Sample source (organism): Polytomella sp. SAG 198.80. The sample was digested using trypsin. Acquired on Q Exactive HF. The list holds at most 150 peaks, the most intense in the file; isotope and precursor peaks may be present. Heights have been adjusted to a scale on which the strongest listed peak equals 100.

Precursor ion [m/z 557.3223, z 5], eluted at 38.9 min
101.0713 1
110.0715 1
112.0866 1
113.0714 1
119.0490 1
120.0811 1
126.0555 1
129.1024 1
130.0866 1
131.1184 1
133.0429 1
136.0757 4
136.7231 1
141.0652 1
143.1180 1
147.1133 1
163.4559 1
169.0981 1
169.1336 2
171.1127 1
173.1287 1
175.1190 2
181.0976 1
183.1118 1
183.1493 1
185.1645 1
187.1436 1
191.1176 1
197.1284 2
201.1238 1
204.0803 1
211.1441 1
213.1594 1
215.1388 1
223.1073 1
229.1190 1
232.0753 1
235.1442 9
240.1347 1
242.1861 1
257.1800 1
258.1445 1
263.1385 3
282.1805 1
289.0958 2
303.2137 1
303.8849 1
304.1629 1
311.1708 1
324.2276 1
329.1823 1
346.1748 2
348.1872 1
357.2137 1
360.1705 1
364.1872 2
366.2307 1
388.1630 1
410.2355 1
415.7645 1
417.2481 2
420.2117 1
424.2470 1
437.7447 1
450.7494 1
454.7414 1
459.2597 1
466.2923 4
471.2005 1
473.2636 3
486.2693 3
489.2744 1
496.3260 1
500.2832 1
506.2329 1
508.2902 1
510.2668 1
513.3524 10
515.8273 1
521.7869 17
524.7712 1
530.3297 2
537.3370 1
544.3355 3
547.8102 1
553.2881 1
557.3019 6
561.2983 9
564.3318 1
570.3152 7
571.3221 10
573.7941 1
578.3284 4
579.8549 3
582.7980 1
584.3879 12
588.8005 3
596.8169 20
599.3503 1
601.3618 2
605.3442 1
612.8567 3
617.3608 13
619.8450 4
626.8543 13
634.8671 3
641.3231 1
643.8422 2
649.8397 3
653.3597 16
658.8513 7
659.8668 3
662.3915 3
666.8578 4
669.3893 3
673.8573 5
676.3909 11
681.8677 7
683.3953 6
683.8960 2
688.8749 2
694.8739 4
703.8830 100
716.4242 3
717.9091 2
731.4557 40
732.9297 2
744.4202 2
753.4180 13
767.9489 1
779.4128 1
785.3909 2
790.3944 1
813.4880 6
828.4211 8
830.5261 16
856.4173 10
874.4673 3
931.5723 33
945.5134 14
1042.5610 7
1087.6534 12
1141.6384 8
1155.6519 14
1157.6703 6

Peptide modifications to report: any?
Yes, carbamidomethylation on C15.

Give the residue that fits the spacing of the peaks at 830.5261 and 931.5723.
The separation is 101.0462, consistent with threonine (T) at residue mass 101.0477.

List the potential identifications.
#1 VPPTLKPEHAAPLLC(+57.02)AGVTVFAPLKR [firm, 99%]

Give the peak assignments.
m/z 110.0715: imm H
m/z 112.0866: imm R-NH3
m/z 120.0811: imm F
m/z 133.0429: imm C(cam)
m/z 169.1336: a2
m/z 175.1190: y1
m/z 197.1284: b2
m/z 240.1347: int AAP
m/z 257.1800: y4++
m/z 258.1445: int GVT
m/z 282.1805: int APL
m/z 289.0958: int C(+57.02)AG
m/z 303.2137: y2
m/z 324.2276: int PLL
m/z 329.1823: int AGVT
m/z 357.2137: int GVTV
m/z 366.2307: y6++
m/z 388.1630: int C(+57.02)AGV
m/z 415.7645: y7++
m/z 466.2923: y8++
m/z 496.3260: y4-NH3
m/z 500.2832: b9++
m/z 506.2329: int PEHAA
m/z 513.3524: y4
m/z 515.8273: y9++
m/z 537.3370: int PPTLK
m/z 544.3355: y10++
m/z 571.3221: b11++
m/z 579.8549: y11++
m/z 584.3879: y5
m/z 619.8450: b12++
m/z 659.8668: y12++
m/z 676.3909: b13++
m/z 731.4557: y6
m/z 732.9297: b14++
m/z 830.5261: y7
m/z 931.5723: y8
m/z 1087.6534: y10
m/z 1141.6384: b11

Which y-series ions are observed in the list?
y1, y2, y4, y5, y6, y7, y8, y9, y10, y11 and y12.

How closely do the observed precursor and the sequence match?
The calculated value is m/z 557.3218, and the resulting error is +0.8 ppm.

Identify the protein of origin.
Enoyl reductase (ER) domain-containing protein (PPAR00522_LOCUS15430, A0A7S0VAU5, Polytomella parva), residues 218 to 243.